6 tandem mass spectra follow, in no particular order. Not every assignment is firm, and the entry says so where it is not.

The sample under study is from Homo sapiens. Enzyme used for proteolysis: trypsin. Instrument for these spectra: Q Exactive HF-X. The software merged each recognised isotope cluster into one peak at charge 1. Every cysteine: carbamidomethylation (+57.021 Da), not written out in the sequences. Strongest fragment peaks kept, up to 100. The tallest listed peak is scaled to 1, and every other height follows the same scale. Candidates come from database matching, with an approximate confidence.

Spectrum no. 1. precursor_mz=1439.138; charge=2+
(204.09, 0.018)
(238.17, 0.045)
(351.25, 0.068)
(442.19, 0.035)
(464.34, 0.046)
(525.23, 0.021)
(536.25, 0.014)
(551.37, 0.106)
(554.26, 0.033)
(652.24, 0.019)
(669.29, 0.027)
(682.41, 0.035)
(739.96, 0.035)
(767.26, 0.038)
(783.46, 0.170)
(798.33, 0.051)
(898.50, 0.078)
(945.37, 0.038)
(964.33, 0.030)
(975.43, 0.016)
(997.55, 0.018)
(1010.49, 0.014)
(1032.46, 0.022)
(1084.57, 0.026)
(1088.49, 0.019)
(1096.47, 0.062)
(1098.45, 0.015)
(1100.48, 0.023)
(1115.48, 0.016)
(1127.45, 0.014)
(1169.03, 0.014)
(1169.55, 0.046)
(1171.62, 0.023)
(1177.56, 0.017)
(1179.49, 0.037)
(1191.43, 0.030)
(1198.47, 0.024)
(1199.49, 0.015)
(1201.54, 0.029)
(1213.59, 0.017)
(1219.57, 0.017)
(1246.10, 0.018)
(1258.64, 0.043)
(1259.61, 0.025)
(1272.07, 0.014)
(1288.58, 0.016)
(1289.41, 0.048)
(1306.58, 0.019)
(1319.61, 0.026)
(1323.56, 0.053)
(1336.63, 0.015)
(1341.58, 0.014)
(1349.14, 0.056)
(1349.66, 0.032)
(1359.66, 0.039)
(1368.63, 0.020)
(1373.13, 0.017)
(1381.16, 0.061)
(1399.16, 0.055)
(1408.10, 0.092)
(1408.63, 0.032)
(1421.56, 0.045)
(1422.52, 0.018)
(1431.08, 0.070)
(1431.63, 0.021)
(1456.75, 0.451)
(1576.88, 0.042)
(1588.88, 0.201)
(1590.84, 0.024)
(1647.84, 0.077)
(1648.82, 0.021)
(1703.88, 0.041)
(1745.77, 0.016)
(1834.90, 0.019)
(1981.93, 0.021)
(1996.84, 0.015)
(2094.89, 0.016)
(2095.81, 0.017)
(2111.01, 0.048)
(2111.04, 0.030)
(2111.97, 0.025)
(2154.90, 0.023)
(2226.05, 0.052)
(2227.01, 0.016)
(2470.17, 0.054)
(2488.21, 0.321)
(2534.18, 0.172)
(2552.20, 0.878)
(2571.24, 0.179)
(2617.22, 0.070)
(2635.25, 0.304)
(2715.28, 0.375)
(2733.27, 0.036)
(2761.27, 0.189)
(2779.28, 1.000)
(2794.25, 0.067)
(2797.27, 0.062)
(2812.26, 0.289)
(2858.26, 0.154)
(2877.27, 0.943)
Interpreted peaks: {"y2": 238.17, "y3": 351.25, "y4": 464.34, "y5": 551.37, "y6": 682.41, "y7": 783.46, "y8": 898.50, "y9": 997.55, "y10": 1084.57, "y11": 1171.62, "y12": 1258.64, "y14": 1456.75, "y15": 1588.88, "y16": 1703.88, "y19": 2111.01, "y20": 2226.05, "y21 2+": 1177.56, "y23": 2552.20, "b6": 652.24, "b7": 767.26, "b11": 1289.41, "b20 2+": 1098.45, "y21-NH3 2+": 1169.03, "y22-NH3 2+": 1219.57, "y23-CH4SO": 2488.21, "y23-H2O": 2534.18, "y24-H2O": 2635.25, "b6-H3PO4": 554.26, "b7-H3PO4": 669.29, "b8-H3PO4": 798.33, "b9-H3PO4": 945.37, "b11-H3PO4": 1191.43, "b12-H3PO4": 1323.56, "b19-H3PO4": 1996.84, "b22-H2O 2+": 1198.47, "precursor": 2877.27, "internal-PTQD": 442.19}
Peptide: S[Phospho]GTPTQDEM[Oxidation]MDK[Label:2H(4)]PTSSSVDTMSLLSK[Label:2H(4)]
Estimated confidence: 75%
Alternative assignments: SGT[Phospho]PTQDEM[Oxidation]MDK[Label:2H(4)]PTSSSVDTMSLLSK[Label:2H(4)] (confidence 15%)
Positional isomers that this scan does not fully resolve.
Source protein: Regulation of nuclear pre-mRNA domain-containing protein 2 (RPRD2, Q5VT52)
Measured neutral mass: 2876.261 Da

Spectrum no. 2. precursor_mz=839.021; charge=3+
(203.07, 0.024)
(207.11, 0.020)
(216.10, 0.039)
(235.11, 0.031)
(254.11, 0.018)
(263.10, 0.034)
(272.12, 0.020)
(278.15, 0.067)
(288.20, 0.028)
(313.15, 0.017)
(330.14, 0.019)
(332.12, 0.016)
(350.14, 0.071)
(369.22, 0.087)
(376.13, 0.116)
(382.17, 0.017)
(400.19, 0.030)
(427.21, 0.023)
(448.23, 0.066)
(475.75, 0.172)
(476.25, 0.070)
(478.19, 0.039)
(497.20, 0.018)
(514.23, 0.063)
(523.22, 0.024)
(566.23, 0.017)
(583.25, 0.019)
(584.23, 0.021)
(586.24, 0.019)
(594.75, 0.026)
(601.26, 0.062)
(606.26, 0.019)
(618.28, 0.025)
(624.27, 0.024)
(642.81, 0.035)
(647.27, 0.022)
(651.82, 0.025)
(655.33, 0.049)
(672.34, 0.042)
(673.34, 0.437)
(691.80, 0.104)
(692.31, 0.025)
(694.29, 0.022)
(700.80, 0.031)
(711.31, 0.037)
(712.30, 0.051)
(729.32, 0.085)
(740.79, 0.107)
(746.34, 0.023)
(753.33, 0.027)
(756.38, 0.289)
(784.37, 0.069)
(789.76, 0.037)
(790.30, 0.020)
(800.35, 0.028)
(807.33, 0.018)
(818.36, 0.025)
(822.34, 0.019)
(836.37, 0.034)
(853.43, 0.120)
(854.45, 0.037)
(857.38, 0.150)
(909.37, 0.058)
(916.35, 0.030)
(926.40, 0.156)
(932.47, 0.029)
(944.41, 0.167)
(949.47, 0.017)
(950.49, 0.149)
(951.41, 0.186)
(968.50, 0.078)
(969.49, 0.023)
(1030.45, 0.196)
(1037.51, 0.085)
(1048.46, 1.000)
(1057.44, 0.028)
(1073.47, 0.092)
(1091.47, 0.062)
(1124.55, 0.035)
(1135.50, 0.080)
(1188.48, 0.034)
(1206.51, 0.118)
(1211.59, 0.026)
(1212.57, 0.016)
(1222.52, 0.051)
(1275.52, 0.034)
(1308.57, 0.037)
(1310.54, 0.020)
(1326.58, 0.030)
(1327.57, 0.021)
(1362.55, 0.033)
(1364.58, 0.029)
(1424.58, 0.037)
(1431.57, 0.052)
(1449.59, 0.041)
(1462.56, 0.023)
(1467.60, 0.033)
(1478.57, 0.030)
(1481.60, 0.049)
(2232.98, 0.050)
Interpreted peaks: {"y2": 288.20, "y3": 448.23, "y5": 673.34, "y7": 951.41, "y8": 1048.46, "y9": 1135.50, "y10": 1222.52, "y12": 1424.58, "b3": 272.12, "b4": 400.19, "b5": 514.23, "b6": 601.26, "b7": 729.32, "b8": 857.38, "b9": 944.41, "b10": 1091.47, "b11": 1206.51, "b14": 1467.60, "y6-H3PO4": 756.38, "y7-H3PO4": 853.43, "y8-H3PO4": 950.49, "y8-H2O": 1030.45, "y8-H3PO4 2+": 475.75, "y9-H3PO4": 1037.51, "y10-H3PO4": 1124.55, "y11-H3PO4": 1211.59, "y20-H3PO4": 2232.98, "b3-H2O": 254.11, "b4-H2O": 382.17, "b5-NH3": 497.20, "b6-H2O": 583.25, "b6-NH3": 584.23, "b7-H2O": 711.31, "b7-NH3": 712.30, "b9-H2O": 926.40, "b10-H2O": 1073.47, "b12-H2O": 1275.52, "b13-H2O": 1362.55, "b14-H2O": 1449.59, "internal-DS": 203.07, "internal-SF-CO": 207.11, "internal-SQ": 216.10, "internal-SF": 235.11, "internal-FD": 263.10, "internal-PSQ": 313.15, "internal-SQN": 330.14, "internal-SFD-H2O": 332.12, "internal-SFD": 350.14, "internal-PPT[Phospho]": 376.13, "internal-QSFD": 478.19}
Peptide: SPSQNSQQSFDSSSPPT[Phospho]PQCHK[Label:2H(4)]
Estimated confidence: 85%
Alternative assignments: PSSQNSQQSFDSSSPPT[Phospho]PQCHK[Label:2H(4)] (confidence 10%)
The peaks leave doubt about the order of one residue pair.
Explained intensity: 73%
Bond coverage: 16 of 21
Source protein: Breakpoint cluster region protein (BCR, P11274)
Measured neutral mass: 2514.041 Da
Order not fixed by the main ion series: S1-S3, P16-T17, P18-Q19, H21-K22

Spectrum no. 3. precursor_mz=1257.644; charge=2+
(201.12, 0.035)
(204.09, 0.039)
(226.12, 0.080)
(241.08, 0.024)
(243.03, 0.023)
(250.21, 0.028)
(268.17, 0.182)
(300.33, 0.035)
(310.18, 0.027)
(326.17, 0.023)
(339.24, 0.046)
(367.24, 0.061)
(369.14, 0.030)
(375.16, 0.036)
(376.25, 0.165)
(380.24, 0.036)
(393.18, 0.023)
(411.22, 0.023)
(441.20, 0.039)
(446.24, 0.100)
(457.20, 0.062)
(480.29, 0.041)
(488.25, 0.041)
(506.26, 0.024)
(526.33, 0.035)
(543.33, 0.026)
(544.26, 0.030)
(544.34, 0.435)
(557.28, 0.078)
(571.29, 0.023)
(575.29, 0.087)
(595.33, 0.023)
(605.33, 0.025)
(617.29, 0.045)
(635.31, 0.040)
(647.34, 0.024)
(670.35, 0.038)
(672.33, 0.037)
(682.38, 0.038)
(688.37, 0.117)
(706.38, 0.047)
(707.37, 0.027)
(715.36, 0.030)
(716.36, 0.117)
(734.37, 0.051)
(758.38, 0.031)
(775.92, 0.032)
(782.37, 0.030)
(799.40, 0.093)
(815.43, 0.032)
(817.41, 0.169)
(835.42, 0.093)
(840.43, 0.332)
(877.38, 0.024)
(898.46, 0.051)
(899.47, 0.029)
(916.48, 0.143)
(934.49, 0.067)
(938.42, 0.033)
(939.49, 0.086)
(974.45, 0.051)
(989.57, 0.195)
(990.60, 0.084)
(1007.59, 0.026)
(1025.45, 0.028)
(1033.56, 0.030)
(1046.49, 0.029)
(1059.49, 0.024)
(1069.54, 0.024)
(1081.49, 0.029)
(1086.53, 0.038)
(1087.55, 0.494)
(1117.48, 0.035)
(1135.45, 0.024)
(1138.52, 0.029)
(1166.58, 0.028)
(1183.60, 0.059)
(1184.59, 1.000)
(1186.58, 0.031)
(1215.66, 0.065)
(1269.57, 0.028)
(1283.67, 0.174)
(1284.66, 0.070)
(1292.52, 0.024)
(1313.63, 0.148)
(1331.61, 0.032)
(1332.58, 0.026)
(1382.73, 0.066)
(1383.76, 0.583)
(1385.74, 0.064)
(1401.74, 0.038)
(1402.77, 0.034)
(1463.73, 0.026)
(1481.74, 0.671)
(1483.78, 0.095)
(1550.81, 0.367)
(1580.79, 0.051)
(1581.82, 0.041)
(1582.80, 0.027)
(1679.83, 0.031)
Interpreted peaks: {"y5": 544.34, "y10": 1087.55, "y12": 1313.63, "y14": 1481.74, "y15": 1580.79, "y16 2+": 840.43, "b2": 201.12, "b7": 706.38, "b8": 835.42, "b9": 934.49, "b10": 1033.56, "y10-H3PO4": 989.57, "y10-H2O": 1069.54, "y12-H3PO4": 1215.66, "y14-H3PO4": 1383.76, "y14-H2O": 1463.73, "b6-H2O": 575.29, "b7-H2O": 688.37, "b8-H2O": 817.41, "b9-H2O": 916.48, "internal-PQ": 226.12, "internal-VPA": 268.17, "internal-VVPA": 367.24, "internal-SFSA": 393.18}
Peptide: TVSFSAIEVVPAPEPPPAT[Phospho]PPQAK[Label:2H(4)]
Estimated confidence: 85%
Alternative assignments: none close
Explained intensity: 47%
Bond coverage: 8 of 23
Source protein: Histone-lysine N-methyltransferase SETD1A (SETD1A, O15047)
Measured neutral mass: 2513.273 Da
Order not fixed by the main ion series: T1-V2, S3-I7, P11-A12, P13-E14, P15-T19, P20-K24

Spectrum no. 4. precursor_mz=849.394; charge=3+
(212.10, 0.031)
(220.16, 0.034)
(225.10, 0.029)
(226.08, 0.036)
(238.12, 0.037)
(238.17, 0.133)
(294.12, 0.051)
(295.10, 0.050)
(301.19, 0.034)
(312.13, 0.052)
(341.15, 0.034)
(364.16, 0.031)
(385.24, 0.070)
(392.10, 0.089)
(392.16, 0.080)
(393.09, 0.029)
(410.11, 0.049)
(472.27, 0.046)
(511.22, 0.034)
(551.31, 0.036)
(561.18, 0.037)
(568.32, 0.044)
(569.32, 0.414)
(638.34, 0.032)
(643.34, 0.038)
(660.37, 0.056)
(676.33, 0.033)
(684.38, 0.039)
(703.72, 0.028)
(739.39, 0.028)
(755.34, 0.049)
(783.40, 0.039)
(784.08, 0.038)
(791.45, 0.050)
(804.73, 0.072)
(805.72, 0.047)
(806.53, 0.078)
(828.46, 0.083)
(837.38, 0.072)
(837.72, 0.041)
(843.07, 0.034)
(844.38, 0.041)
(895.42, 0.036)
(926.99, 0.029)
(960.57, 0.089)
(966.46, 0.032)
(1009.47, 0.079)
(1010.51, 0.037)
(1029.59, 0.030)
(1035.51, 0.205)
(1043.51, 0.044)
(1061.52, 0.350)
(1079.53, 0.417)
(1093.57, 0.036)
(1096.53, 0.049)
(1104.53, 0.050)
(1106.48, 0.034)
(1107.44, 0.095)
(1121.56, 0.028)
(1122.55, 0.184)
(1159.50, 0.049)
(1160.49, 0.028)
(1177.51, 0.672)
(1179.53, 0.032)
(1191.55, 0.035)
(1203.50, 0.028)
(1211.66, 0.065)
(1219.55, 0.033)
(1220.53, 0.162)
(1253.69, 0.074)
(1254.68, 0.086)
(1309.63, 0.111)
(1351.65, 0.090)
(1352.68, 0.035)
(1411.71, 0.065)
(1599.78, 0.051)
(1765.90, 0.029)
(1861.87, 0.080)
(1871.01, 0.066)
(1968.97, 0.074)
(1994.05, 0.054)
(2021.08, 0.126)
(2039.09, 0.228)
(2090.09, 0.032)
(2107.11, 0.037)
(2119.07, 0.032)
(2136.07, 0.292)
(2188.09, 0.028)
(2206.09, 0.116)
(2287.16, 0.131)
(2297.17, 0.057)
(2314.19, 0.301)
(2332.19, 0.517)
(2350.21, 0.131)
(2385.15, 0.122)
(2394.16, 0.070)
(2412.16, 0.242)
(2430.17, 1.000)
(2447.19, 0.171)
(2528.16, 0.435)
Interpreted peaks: {"y2": 238.17, "y3": 385.24, "y4": 472.27, "y5": 569.32, "y7": 837.38, "y10": 1177.51, "y11": 1309.63, "y17": 1968.97, "b3": 410.11, "y2-H2O": 220.16, "y5-H2O": 551.31, "y6-H3PO4": 638.34, "y7-H3PO4": 739.39, "y10-H3PO4": 1079.53, "y10-H2O": 1159.50, "y10-NH3": 1160.49, "y11-H3PO4": 1211.66, "y17-H3PO4": 1871.01, "y19-H3PO4": 2039.09, "y19-H2O": 2119.07, "y20-H3PO4": 2206.09, "b2-H2O": 225.10, "b2-NH3": 226.08, "b3-H3PO4": 312.13, "b3-H2O": 392.10, "b3-NH3": 393.09, "b5-NH3": 561.18, "b8-H3PO4": 783.40, "b10-NH3": 1107.44, "b11-H2O": 1219.55, "b11-NH3": 1220.53, "b12-H2O": 1351.65, "b12-H2O 2+": 676.33, "internal-PNE": 341.15}
Peptide: QNS[Phospho]PAGNK[Label:2H(4)]ENIK[Label:2H(4)]PNETS[Phospho]PSFSK[Label:2H(4)]
Estimated confidence: 85%
Alternative assignments: QNS[Phospho]PAGNK[Label:2H(4)]ENIK[Label:2H(4)]PNET[Phospho]SPSFSK[Label:2H(4)] (confidence 10%)
Positional isomers that this scan does not fully resolve.
Explained intensity: 35%
Bond coverage: 9 of 21
Source protein: Ataxin-2 (ATXN2, Q99700)
Measured neutral mass: 2545.160 Da
Order not fixed by the main ion series: Q1-S3, P4-A5, G6-I11, P13-E15, T16-S17, S21-K22

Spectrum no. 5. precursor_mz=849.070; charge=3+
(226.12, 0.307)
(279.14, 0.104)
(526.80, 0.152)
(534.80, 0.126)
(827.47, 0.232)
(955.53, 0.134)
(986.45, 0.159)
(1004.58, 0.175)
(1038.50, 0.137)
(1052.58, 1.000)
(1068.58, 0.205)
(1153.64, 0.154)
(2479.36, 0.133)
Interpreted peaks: {"y7": 827.47, "y8": 955.53, "y9": 1052.58, "y9 2+": 526.80, "y10": 1153.64, "b8": 986.45, "internal-PQ": 226.12}
Peptide: EQTLHT[Phospho]PVM[Oxidation]MQTPQLTSTIMR[Label:13C(6)]
Estimated confidence: 60%
Alternative assignments: EQT[Phospho]LHTPVMM[Oxidation]QTPQLTSTIMR[Label:13C(6)] (confidence 15%); EQT[Phospho]LHTPVM[Oxidation]MQTPQLTSTIMR[Label:13C(6)] (confidence 15%)
Positional isomers that this scan does not fully resolve.
Source protein: Cohesin subunit SA-2 (STAG2, Q8N3U4)
Measured neutral mass: 2544.188 Da

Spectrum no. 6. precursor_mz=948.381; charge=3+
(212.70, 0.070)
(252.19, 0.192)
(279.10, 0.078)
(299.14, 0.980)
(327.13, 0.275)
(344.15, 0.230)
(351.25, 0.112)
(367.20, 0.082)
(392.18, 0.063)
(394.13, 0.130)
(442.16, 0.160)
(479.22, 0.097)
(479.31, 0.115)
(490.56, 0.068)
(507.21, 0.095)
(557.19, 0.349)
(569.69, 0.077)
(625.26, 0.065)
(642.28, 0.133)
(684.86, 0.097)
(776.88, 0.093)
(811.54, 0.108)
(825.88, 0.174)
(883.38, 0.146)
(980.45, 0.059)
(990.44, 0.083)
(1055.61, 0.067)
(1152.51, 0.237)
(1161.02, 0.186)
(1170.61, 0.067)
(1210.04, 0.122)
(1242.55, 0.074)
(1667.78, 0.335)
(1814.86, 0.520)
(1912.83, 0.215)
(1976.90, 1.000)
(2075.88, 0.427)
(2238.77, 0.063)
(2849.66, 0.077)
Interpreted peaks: {"y2": 252.19, "y3": 351.25, "y4": 479.31, "y7": 811.54, "y9": 1055.61, "b2": 327.13, "b3": 442.16, "b4": 557.19, "y12-H3PO4 2+": 684.86, "y14-H3PO4 2+": 825.88, "y15-H3PO4 2+": 883.38, "y16-H3PO4": 1912.83, "y17-H3PO4": 2075.88, "y19-H3PO4 2+": 1152.51, "y20-H3PO4 2+": 1210.04, "a2": 299.14, "internal-YD": 279.10, "internal-DDI": 344.15, "internal-DIY": 392.18, "internal-YDD": 394.13, "internal-YDDI": 507.21}
Peptide: YYDDIYFDS[Phospho]DS[Phospho]EDEDR[Label:13C(6)]AVQVTK[Label:2H(4)]
Estimated confidence: 99%
Alternative assignments: none close
Explained intensity: 58%
Bond coverage: 8 of 21
Source protein: E2F-associated phosphoprotein (EAPP, Q56P03)
Measured neutral mass: 2842.121 Da
Order not fixed by the main ion series: I5-D13, E14-D15, R16-V18, T21-K22